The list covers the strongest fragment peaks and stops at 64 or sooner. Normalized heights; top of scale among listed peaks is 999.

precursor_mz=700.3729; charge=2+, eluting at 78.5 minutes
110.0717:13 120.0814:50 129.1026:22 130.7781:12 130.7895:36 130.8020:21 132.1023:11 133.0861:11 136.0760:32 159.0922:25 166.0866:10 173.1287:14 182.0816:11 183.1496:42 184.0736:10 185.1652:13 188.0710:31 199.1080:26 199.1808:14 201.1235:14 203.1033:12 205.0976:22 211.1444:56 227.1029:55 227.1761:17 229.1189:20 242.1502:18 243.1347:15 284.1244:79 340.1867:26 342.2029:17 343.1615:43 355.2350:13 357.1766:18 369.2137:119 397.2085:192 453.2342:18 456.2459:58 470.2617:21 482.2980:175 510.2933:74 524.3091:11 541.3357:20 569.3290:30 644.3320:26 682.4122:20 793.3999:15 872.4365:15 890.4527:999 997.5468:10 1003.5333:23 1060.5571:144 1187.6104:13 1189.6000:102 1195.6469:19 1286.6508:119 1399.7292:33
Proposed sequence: LPEGIPFRSPTW
Conf.: very high, 99%
Modified residues: none
Calculated mass: 1398.7296 Da
Error: +1.2 ppm
Intensity explained: 78%
Bond coverage: 8 of 11
Organism: Homo sapiens
Measured neutral mass: 1398.731 Da
Order taken from the database: F7-S9, P10-T11
Peak assignments: 120.0814 -> immonium F, 159.0922 -> immonium W, 183.1496 -> a2, 199.1080 -> internal PT, 205.0976 -> y1, 211.1444 -> b2, 227.1029 -> internal PE, 284.1244 -> internal PEG, 340.1867 -> b3, 369.2137 -> a4, 397.2085 -> b4, 482.2980 -> a5, 510.2933 -> b5, 793.3999 -> y6, 872.4365 -> y7-H2O, 890.4527 -> y7, 997.5468 -> b9, 1003.5333 -> y8, 1060.5571 -> y9, 1189.6000 -> y10, 1195.6469 -> b11, 1286.6508 -> y11, 1399.7292 -> parent

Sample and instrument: Sample source (organism): Homo sapiens. Proteolytic digestion was not part of the sample preparation. MS/MS acquired on Q Exactive HF.